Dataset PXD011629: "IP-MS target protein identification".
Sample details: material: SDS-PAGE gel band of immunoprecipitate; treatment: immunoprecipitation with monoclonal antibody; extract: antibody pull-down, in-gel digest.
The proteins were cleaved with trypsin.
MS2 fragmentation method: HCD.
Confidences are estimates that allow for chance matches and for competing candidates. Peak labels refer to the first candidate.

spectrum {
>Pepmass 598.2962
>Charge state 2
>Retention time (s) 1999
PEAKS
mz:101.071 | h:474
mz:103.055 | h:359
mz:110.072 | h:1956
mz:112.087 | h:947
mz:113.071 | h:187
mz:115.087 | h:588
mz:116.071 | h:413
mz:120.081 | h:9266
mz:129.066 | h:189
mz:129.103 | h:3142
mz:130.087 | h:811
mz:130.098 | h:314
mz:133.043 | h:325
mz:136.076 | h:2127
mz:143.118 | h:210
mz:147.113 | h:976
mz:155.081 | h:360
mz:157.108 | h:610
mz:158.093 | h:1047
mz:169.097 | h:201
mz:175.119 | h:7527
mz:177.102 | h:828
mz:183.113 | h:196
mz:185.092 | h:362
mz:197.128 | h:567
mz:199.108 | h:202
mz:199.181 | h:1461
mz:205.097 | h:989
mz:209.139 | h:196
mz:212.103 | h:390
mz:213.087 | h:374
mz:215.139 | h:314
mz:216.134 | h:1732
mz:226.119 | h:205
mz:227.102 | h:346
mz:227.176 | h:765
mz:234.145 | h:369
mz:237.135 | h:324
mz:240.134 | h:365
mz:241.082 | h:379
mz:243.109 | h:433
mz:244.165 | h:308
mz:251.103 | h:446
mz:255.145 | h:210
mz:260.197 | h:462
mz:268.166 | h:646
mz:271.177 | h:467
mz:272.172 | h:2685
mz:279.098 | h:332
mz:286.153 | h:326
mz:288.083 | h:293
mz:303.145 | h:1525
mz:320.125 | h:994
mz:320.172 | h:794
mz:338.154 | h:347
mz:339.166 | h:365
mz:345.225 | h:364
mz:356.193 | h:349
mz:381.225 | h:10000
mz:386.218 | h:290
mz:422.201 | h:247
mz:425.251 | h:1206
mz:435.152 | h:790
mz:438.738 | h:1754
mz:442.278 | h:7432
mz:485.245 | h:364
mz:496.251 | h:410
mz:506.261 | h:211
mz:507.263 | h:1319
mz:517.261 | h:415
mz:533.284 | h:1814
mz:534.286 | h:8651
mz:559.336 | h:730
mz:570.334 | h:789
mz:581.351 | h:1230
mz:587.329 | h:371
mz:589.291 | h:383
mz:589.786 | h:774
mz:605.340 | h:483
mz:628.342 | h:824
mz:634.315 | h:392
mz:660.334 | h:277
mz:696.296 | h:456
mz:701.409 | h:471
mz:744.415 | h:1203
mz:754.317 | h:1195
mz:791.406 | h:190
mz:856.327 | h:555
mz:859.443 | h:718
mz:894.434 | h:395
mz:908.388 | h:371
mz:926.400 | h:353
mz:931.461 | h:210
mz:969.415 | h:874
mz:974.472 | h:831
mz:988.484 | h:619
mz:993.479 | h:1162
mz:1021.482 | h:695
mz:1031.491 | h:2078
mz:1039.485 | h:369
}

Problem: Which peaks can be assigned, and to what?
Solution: 381.225 = y6++; 120.081 = Imm-F; 175.119 = y1; 442.278 = y4; 136.076 = Imm-Y; 1031.491 = y9-NH3; 438.738 = y7++; 581.351 = y5-NH3; 425.251 = y4-NH3; 744.415 = y6-NH3; 754.317 = b6; 993.479 = a9; 158.093 = y1-NH3; 320.125 = b3; 205.097 = b2; 112.087 = Imm-R-NH3; 974.472 = y8-NH3; 177.102 = a2; 320.172 = internal-YR; 435.152 = b4; 589.786 = parent-NH3++; 859.443 = y7-NH3; 1021.482 = b9; 268.166 = internal-PGL; 157.108 = y1-H2O; 271.177 = y2-NH3; 251.103 = internal-DY-CO; 496.251 = y8++; 589.291 = parent-H2O++; 908.388 = b8; 345.225 = y3; 155.081 = internal-PG; 279.098 = internal-DY; 288.083 = internal-GDD

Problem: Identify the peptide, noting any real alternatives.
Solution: FGDDYRPGLR (very high)

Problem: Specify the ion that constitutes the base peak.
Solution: The annotation at m/z 381.225 is y6++, which stands for the last 6 residues (YRPGLR), charge 2+.

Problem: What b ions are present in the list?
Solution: b2, b3, b4, b6, b8 and b9.

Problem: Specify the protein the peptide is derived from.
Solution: Heparan sulfate 2-O-sulfotransferase 1 (HS2ST1, Q7LGA3, Homo sapiens), residues 179 to 188 (shared; other genes: 2).

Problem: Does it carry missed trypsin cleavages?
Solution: No missed cleavages.